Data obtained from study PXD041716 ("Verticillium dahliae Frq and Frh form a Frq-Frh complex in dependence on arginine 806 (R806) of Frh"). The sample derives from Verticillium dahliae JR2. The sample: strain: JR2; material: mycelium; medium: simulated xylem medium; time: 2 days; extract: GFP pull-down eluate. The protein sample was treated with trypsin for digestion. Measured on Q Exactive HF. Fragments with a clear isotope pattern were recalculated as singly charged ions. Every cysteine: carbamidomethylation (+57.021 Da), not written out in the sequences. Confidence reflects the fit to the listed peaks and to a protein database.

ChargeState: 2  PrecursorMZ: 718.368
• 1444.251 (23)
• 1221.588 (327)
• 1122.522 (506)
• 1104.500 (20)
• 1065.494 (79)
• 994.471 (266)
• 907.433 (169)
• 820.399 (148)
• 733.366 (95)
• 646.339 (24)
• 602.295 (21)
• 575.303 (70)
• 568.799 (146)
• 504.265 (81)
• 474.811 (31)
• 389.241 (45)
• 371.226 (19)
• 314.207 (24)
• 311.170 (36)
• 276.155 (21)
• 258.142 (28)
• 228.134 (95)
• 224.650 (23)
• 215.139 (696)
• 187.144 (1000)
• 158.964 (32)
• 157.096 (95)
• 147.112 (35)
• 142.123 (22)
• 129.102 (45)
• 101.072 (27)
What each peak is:
147.11 → y1
276.16 → y2
389.24 → y3
504.27 → y4
575.30 → y5
646.34 → y6
733.37 → y7
820.40 → y8
907.43 → y9
994.47 → y10
1065.49 → y11
1122.52 → y12
1221.59 → y13
215.14 → b2
314.21 → b3
371.23 → b4
129.10 → y1-H2O
258.14 → y2-H2O
1104.50 → y12-H2O
602.30 → y13-H2O(2+)
187.14 → a2
157.10 → int VG
228.13 → int VGA
Rank 1: TIVGASSSSAADLEK
Match confidence: 99%
Other candidates: none
Calculated monoisotopic mass: 1434.7202 Da | Explained intensity: 92% | Bond coverage: 13 of 14 | Source protein: Saccharopine dehydrogenase [NADP(+), L-glutamate-forming] (BJF96_g1439, A0A2J8FL64) | Residues: 284-298 | Neutral mass: 1434.721 Da | Order taken from the database: T1-I2